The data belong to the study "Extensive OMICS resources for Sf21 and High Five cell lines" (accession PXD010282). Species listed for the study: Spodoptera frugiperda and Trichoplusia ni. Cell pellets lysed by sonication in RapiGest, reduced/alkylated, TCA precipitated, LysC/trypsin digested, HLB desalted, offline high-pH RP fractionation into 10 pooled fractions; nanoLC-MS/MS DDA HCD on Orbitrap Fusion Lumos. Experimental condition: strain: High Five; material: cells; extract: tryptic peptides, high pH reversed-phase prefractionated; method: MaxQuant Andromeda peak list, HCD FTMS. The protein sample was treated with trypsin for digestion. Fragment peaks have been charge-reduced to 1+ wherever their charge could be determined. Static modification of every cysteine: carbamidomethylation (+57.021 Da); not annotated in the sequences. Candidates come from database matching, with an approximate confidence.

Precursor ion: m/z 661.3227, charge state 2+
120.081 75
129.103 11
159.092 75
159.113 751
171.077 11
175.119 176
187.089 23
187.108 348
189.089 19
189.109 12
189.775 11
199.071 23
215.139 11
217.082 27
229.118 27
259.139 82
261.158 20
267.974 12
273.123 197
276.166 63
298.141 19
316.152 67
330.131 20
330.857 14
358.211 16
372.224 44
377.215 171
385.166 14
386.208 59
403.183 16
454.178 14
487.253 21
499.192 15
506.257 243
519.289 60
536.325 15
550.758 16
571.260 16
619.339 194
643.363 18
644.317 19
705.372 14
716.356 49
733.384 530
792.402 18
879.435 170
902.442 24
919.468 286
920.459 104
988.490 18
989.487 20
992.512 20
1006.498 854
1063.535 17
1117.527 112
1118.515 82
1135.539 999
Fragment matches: y1+ (175.119), y2+ (276.166), y3+ (377.215), y4+ (506.257), y5+ (619.339), y6+ (733.384), y7+ (919.468), y8+ (1006.498), y9+ (1135.539), b2+ (187.108), b3+ (316.152), b4+ (403.183), y2-NH3+ (259.139), y6-NH3+ (716.356), y7-NH3+ (902.442), y8-H2O+ (988.490), y9-H2O+ (1117.527), y9-NH3+ (1118.515), b3-H2O+ (298.141), a2+ (159.113), internal-ES-H2O (199.071), internal-ES (217.082), internal-VE (229.118), W immonium (159.092), y8-H2O+ iso1 (989.487)
Likeliest peptide: SVESWNLETTR, probability 99%
Theoretical neutral mass: 1320.6310 Da
Share of listed intensity explained: 83%
Protein's organism: Trichoplusia ni
Residues the ladder does not order: S1-V2